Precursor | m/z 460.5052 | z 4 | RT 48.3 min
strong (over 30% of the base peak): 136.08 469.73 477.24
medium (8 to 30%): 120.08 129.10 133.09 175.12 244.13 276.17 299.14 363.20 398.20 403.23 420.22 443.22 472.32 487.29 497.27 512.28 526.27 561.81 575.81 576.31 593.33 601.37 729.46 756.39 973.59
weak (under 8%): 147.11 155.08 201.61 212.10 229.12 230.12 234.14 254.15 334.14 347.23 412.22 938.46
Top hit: LDKSQ[Deamidated]IHDIVLVGGSTR - fairly confident, 90%
Modifications: deamidation on Q5
Elemental formula: C79H135N23O27
Error: +1.0 ppm
Cleavages seen: 11 of 16
From protein: Heat shock cognate 71 kDa protein (HSPA8, P11142)
Species: Homo sapiens
Measured neutral mass: 1837.992 Da
Order not shown by the fragments: L1-D2, K3-H7
Labelled peaks: y1 175.12 | y4-H2O²⁺ 201.61 | b2 229.12 | y5-H2O²⁺ 230.12 | int. DK 244.13 | y2 276.17 | y3 363.20 | b7²⁺ 412.22 | y4 420.22 | b8²⁺ 469.73 | y5 477.24 | b9²⁺ 526.27 | b10²⁺ 575.81 | y6 576.31 | b8 938.46

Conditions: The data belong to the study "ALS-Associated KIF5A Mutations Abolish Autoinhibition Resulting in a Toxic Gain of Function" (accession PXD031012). Sample species: Homo sapiens. Experimental condition: strain: SK-N-AS; material: cell lysate; genotype: V5-KIF5A wild type; treatment: anti-V5 immunoprecipitation; time: 24 h after transfection; extract: V5 immunoprecipitate eluate; method: nanoLC C18, positive mode, DDA, Q Exactive. The digest was prepared with trypsin.